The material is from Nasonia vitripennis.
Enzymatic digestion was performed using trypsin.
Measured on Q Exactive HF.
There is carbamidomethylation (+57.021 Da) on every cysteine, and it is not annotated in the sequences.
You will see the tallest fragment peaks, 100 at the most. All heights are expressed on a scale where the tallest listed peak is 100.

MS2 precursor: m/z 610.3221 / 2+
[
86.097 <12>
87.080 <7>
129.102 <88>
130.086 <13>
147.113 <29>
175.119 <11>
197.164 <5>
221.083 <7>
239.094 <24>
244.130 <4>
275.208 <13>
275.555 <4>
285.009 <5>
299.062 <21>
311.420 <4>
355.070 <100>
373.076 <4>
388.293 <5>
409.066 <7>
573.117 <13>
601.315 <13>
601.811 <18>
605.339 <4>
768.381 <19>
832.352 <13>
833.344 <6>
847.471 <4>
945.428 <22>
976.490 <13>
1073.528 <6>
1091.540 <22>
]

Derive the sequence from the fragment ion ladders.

Precursor record: m/z 610.3221 | charge 2+ | neutral mass 1218.630 Da.

For the y series, read from the C-terminus and start from water plus a proton (19.018):
y1 147.113: +128.095 = K
y2 275.208: +128.095 = K
y3 388.293: +113.085 = L/I
y? 847.471: +459.178 = an unresolved gap
y? 1091.540: +244.069 = a mass that would fit D + E, or M(+15.99) + P
MH+ exceeds the last y ion by 128.10, corresponding to K

In the b series, reading runs from the N-terminus and begins at a proton (1.007):
b2 244.130: +243.123 = a mass that would fit D + K, or R + S
b? 832.352: +588.222 = an unresolved gap
b? 945.428: +113.076 = L/I
b? 1073.528: +128.100 = K
Subtract the last b ion from the whole peptide (MH+, less water): 128.10 = K

Given the precursor mass, the b ion at 244.130 and the y ion at 1091.540 break bonds that are 115.03 apart: D
Given the precursor mass, the b ion at 244.130 and the y ion at 847.471 break bonds that are 129.04 apart: E

Putting the steps together: KDE[459.178 Da]LKK. This is not a full sequence. L is written for L/I.

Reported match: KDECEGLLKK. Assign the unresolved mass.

459.178 = C[+57.0215]EGL (calculated 459.179)
Its calculated mass is 1218.628 Da, and the precursor gives 1218.630.

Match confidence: 99%
What each peak is: 86.097 (immonium L/I), 129.102 (y1-H2O), 130.086 (y1-NH3), 147.113 (y1), 244.130 (b2), 275.208 (y2), 388.293 (y3), 601.315 (p-H2O++), 601.811 (p-NH3++), 832.352 (b7), 847.471 (y7), 945.428 (b8), 1073.528 (b9), 1091.540 (y9)